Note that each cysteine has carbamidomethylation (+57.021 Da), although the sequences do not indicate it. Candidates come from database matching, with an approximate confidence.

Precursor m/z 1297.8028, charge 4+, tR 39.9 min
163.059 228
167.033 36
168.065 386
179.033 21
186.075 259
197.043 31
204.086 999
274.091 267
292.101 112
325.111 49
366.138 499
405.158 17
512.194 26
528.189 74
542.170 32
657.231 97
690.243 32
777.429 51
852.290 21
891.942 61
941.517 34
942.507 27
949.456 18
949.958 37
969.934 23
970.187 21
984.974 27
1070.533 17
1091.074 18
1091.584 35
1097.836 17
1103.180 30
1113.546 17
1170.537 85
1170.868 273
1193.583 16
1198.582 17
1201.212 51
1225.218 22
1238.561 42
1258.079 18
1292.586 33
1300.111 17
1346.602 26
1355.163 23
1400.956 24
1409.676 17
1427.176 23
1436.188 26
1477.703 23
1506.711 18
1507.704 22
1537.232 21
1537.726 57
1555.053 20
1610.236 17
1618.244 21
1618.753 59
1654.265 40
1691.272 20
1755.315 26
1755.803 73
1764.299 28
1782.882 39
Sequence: no peptide assigned
Neutral mass: 5187.182 Da

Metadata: The protein sample was treated with trypsin for digestion. Fragmentation was done with HCD.